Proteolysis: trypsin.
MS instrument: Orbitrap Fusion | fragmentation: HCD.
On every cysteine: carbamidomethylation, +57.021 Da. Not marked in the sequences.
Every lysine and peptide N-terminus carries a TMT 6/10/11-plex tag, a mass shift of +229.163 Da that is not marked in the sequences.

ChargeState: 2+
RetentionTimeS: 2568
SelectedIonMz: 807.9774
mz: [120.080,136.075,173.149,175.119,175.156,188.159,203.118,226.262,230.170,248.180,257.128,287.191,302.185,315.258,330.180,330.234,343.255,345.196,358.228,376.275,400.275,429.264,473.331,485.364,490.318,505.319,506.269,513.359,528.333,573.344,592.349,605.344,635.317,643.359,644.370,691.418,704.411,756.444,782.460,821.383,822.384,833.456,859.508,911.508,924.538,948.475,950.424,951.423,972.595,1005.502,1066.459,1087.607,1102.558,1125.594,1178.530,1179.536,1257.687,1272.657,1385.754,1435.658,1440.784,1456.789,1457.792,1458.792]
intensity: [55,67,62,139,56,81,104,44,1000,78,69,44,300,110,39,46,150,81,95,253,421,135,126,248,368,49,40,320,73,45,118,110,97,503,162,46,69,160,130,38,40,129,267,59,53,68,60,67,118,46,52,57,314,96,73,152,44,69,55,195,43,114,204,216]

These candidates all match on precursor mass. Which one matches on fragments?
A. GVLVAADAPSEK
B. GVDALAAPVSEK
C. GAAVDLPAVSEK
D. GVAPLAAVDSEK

C, i.e. GAAVDLPAVSEK. How many b and y ions does each candidate match? 4 for A, 8 for B, 13 for C and 4 for D.

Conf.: almost certain, 99%
Identified fragments:
intact tag	230.170
b1	287.191
a2	330.234
b2	358.228
y1	376.275
b3	429.264
y2	505.319
b4	528.333
y3	592.349
b5	643.359
y4	691.418
b6	756.444
y6	859.508
b8	924.538
y7	972.595